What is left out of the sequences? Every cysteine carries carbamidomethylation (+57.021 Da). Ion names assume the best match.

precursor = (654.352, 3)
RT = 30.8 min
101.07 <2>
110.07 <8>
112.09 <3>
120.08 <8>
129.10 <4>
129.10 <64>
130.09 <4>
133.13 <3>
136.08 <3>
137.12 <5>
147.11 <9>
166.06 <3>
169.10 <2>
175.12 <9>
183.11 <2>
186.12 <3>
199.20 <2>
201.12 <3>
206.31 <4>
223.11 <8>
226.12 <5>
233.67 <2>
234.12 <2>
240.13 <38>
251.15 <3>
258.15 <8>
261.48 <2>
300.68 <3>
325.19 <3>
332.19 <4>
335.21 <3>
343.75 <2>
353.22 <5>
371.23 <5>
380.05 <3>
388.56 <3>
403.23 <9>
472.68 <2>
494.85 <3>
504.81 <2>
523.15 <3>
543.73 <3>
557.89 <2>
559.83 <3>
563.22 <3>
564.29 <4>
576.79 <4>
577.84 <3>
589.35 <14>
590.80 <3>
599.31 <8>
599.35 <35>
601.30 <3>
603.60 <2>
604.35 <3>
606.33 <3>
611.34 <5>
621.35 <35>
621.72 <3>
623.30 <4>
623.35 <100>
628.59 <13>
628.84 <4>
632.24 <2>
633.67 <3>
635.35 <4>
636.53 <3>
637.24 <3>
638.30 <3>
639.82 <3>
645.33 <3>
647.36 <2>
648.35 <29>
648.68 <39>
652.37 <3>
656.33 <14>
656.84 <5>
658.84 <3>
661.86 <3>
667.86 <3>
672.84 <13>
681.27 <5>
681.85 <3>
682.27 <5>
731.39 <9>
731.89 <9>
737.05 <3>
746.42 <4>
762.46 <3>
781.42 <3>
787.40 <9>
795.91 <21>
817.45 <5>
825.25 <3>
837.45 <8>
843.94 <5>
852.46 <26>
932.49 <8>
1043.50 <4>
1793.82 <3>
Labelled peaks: 147.11 [y1 +K]; 332.19 [y3 +GQ]; 403.23 [y4 +A]; 599.35 [y6 +PV]; 746.42 [y7 +F]; 817.45 [y8 +A]; 932.49 [y9 +D]; 623.35 [y12++ +KGK]; 731.39 [y14++ +SE]; 795.91 [y15++ +E]; 852.46 [y16++ +I]; 611.34 [y17+++ +K]; 258.15 [b2 +EK]; 371.23 [b3 +I]; 681.85 [b12++]; 843.94 [b16++]; 129.10 [y1-H2O]; 130.09 [y1-NH3]; 787.40 [y15-NH3++]; 240.13 [b2-H2O]; 353.22 [b3-H2O]; 599.31 [b11-H2O++]; 672.84 [b12-H2O++]; 648.35 [p-H2O+++]; 648.68 [p-NH3+++]; 186.12 [int. KG]; 325.19 [int. PVAG]; 101.07 [immonium Q]; 120.08 [immonium F]; 731.89 [y14++ isotope]
Rank 1: EKIESEKGKDAFPVAGQK
Assignment confidence: confident
Modified residues: none; Calculated monoisotopic mass: 1960.0266 Da; Neutral mass: 1960.034 Da

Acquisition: Species sampled: Homo sapiens. Conditions of this sample: strain: SH-SY5Y; material: cells; genotype: tetracycline-inducible TrkA expression, induced; treatment: NGF, unstimulated control (SILAC mix); method: Q Exactive, triple SILAC labelling; extract: TrkA interactome pull-down; silac time points: 0, 5, 10 min. The protein sample was treated with trypsin for digestion. Fragmented using HCD.